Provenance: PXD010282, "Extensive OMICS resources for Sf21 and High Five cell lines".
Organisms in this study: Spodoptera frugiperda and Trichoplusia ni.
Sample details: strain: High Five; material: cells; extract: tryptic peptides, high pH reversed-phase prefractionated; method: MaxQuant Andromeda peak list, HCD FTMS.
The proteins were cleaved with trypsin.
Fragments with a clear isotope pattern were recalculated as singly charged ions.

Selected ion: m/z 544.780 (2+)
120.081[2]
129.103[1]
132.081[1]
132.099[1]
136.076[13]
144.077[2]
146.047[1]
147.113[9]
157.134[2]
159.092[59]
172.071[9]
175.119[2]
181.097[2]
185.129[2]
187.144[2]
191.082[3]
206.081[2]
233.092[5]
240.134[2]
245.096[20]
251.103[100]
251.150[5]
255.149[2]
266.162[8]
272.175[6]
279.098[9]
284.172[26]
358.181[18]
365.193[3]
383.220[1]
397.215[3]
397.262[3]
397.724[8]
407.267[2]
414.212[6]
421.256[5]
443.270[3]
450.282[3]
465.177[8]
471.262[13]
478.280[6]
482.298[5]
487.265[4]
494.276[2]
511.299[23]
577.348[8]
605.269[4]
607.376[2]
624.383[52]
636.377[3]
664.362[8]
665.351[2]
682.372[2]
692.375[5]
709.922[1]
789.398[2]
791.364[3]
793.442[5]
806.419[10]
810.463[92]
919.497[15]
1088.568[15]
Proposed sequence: DYWLNLHK
ID confidence: 0.99
Share of listed intensity explained: 67%
Bond coverage: 6 of 7
From protein: Uncharacterized protein LOC113491950 (LOC113491950, A0A7E5V9M9)
Location: 126-133
Protein's organism: Trichoplusia ni
Explained peaks:
a2: 251.10
y6: 810.46
Imm-W: 159.09
y5: 624.38
y2: 284.17
y4: 511.30
Imm-Y: 136.08
b2: 279.10
y1: 147.11
y2-H2O: 266.16
b3: 465.18
internal-LNLH: 478.28
internal-WLN: 414.21
internal-LH: 251.15
y6-NH3: 793.44
y7²⁺: 487.27
internal-NLH: 365.19
y4-NH3: 494.28
y1-H2O: 129.10